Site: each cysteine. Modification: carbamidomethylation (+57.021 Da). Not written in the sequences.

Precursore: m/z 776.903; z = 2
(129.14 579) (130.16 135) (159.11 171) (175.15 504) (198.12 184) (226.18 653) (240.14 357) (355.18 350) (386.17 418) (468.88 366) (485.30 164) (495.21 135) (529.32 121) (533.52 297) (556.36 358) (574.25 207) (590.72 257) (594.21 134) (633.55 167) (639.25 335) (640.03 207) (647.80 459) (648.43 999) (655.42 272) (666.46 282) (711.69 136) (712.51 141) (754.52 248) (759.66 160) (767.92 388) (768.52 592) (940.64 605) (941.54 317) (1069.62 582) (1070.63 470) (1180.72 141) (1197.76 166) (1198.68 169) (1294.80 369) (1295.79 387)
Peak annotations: y1 = 175.15; y5 = 529.32; y6 = 666.46; y8(2+) = 468.88; y9(2+) = 533.52; y11(2+) or b11(2+) = 633.55; precursor-H2O(2+) = 767.92
Assignment: WTAEENRHGIALR (0.99)
Modifications: none; Molecular formula: C67H105N23O20; Calculated mass: 1551.7906 Da; Backbone bonds with an ion: 5 of 12; Source protein: Acyl-acyl-carrier protein desaturase DesA1 (des, I7FL78); Position in protein: 104-116; Stretches of unproven order: W1-E4, N6-R7, G9-L12

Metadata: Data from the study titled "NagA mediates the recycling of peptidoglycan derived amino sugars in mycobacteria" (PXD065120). The sample analysed here came from Mycolicibacterium smegmatis. Protein cleavage by trypsin. Tandem mass spectra were obtained on Orbitrap Fusion. Low-resolution MS/MS; allow 0.5 m/z on fragment masses.